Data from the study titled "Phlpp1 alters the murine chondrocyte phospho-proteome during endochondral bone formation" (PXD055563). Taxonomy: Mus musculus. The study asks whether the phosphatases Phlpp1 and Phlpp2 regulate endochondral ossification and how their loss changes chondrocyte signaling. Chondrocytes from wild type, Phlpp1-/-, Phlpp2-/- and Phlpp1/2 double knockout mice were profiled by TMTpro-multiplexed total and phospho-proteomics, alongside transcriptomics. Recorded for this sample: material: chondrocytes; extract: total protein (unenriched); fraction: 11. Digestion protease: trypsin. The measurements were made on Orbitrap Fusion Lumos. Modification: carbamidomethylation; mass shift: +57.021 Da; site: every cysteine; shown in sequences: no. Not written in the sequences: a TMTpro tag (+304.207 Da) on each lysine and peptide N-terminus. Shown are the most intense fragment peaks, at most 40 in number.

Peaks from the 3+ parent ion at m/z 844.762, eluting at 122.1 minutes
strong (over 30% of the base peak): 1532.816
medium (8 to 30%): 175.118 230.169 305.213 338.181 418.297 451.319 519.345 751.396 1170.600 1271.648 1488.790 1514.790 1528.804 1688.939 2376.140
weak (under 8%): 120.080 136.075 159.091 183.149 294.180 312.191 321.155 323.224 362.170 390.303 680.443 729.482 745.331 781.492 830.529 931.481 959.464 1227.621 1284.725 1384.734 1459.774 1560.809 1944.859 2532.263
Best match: ENTFYNWLEGLCVEK, carrying a sodium ion in place of a proton (+21.982 Da) at an undetermined site
Est. probability: 0.40
Neutral mass: 2531.264 Da
Fragment annotation: 120.080: immonium F, 136.075: immonium Y, 159.091: immonium W, 305.213: intact tag, 451.319: y1, 931.481: a5, 959.464: b5, 1459.774: y9, 2532.263: precursor